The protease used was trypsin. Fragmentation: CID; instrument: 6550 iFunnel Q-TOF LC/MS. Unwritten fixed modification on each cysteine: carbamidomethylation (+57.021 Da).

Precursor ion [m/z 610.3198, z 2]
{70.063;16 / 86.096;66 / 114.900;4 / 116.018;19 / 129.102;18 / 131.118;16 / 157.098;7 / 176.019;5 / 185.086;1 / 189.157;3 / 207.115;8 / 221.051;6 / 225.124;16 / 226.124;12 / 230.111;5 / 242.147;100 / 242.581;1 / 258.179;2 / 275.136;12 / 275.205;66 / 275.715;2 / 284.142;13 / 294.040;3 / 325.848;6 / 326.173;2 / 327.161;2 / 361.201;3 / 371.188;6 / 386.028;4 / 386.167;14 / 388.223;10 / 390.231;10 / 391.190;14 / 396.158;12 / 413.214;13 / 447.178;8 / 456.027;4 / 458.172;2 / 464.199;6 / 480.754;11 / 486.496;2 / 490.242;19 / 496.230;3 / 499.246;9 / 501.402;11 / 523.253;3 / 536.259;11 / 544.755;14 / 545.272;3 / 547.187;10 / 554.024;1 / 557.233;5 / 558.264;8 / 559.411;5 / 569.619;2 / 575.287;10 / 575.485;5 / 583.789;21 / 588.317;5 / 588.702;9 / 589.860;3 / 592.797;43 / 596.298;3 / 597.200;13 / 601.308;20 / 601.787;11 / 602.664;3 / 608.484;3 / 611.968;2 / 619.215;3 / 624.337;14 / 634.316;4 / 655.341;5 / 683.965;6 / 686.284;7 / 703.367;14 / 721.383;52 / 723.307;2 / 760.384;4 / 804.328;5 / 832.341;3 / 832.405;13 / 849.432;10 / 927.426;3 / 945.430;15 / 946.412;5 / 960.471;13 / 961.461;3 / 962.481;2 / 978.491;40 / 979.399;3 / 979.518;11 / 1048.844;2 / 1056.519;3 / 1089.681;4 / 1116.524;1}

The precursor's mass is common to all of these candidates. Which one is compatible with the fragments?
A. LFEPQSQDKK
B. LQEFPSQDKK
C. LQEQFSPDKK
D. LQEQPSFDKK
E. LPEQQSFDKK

Answer: D
Tally of matched b and y ions: 3 for A, 7 for B, 10 for C, 12 for D and 5 for E.

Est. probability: 99%
Assigned peaks: immonium P (70.06), immonium L/I (86.10), y(1)-H2O (129.10), b(2)-NH3 (225.12), b(2) (242.15), y(2)-NH3 (258.18), y(2) (275.21), y(6)++ (361.20), b(3) (371.19), y(3) (390.23), b(4) (499.25), y(9)-NH3++ (545.27), b(5) (596.30), parent-H2O++ (601.31), y(5) (624.34), y(6)-H2O (703.37), y(6) (721.38), y(7)-NH3 (832.41), y(7) (849.43), b(8)-H2O (927.43), b(8) (945.43), y(8)-H2O (960.47), y(8)-NH3 (961.46), y(8) (978.49)